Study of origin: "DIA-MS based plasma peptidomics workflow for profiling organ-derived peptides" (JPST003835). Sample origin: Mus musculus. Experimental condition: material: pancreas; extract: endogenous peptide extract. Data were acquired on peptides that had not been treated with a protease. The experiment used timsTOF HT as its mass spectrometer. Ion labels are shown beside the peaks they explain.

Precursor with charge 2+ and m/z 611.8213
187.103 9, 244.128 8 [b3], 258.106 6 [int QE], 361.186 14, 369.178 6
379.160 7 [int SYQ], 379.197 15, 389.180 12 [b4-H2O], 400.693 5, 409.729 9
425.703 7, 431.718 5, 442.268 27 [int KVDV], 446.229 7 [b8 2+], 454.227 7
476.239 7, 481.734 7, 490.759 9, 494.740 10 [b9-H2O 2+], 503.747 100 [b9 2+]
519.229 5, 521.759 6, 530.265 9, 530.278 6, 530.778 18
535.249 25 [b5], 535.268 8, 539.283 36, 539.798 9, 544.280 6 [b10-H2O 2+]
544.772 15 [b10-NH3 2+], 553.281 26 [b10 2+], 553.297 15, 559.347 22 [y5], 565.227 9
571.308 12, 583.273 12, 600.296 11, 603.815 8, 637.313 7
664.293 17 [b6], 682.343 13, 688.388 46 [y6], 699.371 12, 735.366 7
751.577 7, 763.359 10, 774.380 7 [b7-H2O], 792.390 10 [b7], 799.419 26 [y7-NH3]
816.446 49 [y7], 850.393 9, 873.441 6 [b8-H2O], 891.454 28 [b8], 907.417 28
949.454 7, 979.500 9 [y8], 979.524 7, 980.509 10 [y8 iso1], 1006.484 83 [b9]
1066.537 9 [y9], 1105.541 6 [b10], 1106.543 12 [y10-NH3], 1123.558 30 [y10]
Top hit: VGSYQEKVDVV
ID confidence: 99%
Mods: none
Calculated mass: 1221.6241 Da
Precursor mass error: +3.2 ppm
Share of listed intensity explained: 62%
Cleavages seen: 10 of 10
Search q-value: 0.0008
Organism: Mus musculus
Observed mass: 1221.628 Da